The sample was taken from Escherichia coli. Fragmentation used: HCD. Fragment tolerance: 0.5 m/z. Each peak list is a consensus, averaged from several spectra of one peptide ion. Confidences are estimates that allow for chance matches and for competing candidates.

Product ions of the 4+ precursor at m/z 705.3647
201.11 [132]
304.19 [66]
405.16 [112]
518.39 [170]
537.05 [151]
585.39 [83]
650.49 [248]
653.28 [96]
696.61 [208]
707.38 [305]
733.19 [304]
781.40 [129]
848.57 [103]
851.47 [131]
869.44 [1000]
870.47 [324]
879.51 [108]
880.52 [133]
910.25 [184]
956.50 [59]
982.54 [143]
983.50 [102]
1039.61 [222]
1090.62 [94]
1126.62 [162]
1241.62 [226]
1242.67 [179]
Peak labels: 304.19 -> y2 +ER | 405.16 -> y3 +T | 518.39 -> y4 +L | 869.44 -> y7 +YTS | 982.54 -> y8 +L | 1039.61 -> y9 +G | 1126.62 -> y10 +S | 1241.62 -> y11 +D | 733.19 -> b13++ | 851.47 -> y7-H2O | 650.49 -> b12-H2O++ | 910.25 -> b17-H2O++ | 870.47 -> y7 iso1 | 983.50 -> y8 iso1 | 1242.67 -> y11 iso1
Top hit: QVPQAQHISLTNFLDSGLYTSLTER [probable, 90%]
Theoretical neutral mass: 2817.4297 Da; Matched intensity: 69%; Stretches of unproven order: Q1-F13, Y19-S21, E24-R25